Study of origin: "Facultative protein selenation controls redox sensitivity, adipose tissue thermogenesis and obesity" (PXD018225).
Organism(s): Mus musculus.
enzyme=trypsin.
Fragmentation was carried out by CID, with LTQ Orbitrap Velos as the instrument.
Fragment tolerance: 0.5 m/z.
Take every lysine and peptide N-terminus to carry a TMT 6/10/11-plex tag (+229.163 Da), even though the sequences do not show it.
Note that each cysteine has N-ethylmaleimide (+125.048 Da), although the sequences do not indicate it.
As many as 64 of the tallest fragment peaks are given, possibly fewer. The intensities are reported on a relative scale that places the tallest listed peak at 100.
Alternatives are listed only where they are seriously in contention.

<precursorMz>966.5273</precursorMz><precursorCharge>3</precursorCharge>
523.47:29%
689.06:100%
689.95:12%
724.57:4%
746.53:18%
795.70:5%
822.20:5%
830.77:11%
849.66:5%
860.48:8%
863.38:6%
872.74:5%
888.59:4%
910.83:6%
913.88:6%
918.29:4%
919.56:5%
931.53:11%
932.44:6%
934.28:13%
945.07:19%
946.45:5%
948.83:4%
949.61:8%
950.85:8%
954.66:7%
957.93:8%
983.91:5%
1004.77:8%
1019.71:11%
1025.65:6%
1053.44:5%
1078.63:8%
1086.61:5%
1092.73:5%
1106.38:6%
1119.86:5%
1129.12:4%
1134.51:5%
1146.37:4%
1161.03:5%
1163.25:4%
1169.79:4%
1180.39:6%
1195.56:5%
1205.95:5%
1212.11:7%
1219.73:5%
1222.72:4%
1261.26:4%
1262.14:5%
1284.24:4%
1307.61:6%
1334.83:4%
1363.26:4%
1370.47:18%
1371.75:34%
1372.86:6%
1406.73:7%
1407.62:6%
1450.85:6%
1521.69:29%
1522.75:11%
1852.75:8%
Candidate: TCTTVAFTQVN[+0.9840]SEDKGALAK [very strong]
Elemental formula: C118[13C]12H212N27[15N]3O41S
Calculated mass: 2896.5461 Da
Matched intensity: 44%
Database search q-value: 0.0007
Protein: Large ribosomal subunit protein eL8 (Rpl7a, P12970)
Organism: Mus musculus
Neutral mass: 2896.560 Da
Stretches of unproven order: C2-T3, T4-V5, T8-Q9, S12-D14, K15-A17, L18-K20
Annotated peaks:
  523.47 y(6)^2
  689.06 y(9)^2
  746.53 y(10)^2
  1019.71 y(15)^2
  1119.86 y(17)^2
  1284.24 y(19)^2
  931.53 b(6)
  1078.63 b(7)
  1307.61 b(9)
  1406.73 b(10)
  1521.69 b(11)
  1852.75 b(14)
  1169.79 b(17)^2
  932.44 b(6) isotope
  1407.62 b(10) isotope
  1522.75 b(11) isotope